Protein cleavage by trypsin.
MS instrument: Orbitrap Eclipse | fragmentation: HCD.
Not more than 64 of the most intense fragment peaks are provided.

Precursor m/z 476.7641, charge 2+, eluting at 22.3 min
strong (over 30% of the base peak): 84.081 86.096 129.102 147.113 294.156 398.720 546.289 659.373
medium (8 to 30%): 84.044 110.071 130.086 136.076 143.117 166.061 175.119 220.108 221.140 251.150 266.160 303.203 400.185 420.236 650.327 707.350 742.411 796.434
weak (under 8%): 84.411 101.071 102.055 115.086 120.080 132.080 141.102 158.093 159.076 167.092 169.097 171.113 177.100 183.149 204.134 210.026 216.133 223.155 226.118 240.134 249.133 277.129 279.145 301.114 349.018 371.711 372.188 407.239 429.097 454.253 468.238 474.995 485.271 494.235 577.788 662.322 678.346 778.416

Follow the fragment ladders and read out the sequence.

Precursor m/z = 476.7641, charge = 2+, neutral mass = 951.514 Da.

y ladder, starting at 19.018 for water plus a proton, read from the C-terminus:
y1 147.113: +128.095 = K
y 303.203: +156.090 = a gap, perhaps R, or G + V
y 546.289: +243.086 = a gap, perhaps D + Q, or E + N, or G + W
y 659.373: +113.084 = L/I
y 796.434: +137.061 = H
Whole peptide (MH+) minus the last y ion: 156.09 = V with the terminal +57.02

b series | from N-terminus | start H+ (1.007):
b2 294.156: +293.149 = a gap, perhaps H + R
b3 407.239: +113.083 = L/I
b 650.327: +243.088 = a gap, perhaps D + Q, or E + N, or G + W
b 707.350: +57.023 = G
Delta (MH+ - H2O - last b): 227.16 = a gap, perhaps K + V

Across the two ladders, b 707.350 to the complement of y 147.113: 99.07 = V

Putting the steps together: (+57.02)-VHL<gap 243.088>GVK. This is not a full sequence. Leu and Ile weigh the same, so both are written L.

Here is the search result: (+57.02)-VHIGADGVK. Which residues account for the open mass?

243.088 Da is GAD, whose residues add up to 243.086.
Peptide mass: 951.514 Da (calculated).

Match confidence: 85%
Peak identities:
y1: 147.11
y3: 303.20
y6: 546.29
y7: 659.37
y8: 796.43
y8 2+: 398.72
b2: 294.16
b3: 407.24
b6: 650.33
b7: 707.35
y1-NH3: 130.09
y8-H2O: 778.42
a1: 129.10
a2: 266.16
int IG-CO: 143.12
int IG: 171.11
int HI-CO: 223.16
int HI: 251.15
int GADG: 301.11
imm(K-NH3): 84.08
imm(L/I): 86.10
imm(H): 110.07